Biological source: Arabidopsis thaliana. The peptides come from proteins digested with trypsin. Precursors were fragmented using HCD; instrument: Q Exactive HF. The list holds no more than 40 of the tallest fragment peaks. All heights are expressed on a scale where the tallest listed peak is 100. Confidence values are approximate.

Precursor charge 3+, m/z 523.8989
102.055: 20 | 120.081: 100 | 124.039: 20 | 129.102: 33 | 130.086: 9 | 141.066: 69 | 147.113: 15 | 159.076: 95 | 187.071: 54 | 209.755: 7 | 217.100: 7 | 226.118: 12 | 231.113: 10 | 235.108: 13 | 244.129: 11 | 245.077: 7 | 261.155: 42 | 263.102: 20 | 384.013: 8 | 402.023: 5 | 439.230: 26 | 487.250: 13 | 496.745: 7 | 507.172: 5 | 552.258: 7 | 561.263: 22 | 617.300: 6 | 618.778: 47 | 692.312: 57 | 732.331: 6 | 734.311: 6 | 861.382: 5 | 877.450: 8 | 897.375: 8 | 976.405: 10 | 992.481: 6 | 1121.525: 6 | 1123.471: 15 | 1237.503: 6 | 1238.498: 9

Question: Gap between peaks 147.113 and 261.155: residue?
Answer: Subtraction gives 114.042, which matches the residue mass of asparagine (N) (114.043).

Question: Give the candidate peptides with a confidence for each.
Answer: GEFDEDARYPENK
Assignment confidence: near certain

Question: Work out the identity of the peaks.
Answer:
ion	m/z
Imm-E	102.055
Imm-F	120.081
y1-H2O	129.102
y1-NH3	130.086
y1	147.113
a2	159.076
b2	187.071
internal FD-CO	235.108
y4++	244.129
internal DE	245.077
y2	261.155
internal FD	263.102
y7++	439.230
y4	487.250
y8++	496.745
internal FDED	507.172
y9-H2O++	552.258
y9++	561.263
y10++	618.778
y11++	692.312
y7	877.450
y8	992.481
y9	1121.525

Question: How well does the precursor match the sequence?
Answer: The expected m/z is 523.8987, making the error +0.4 ppm.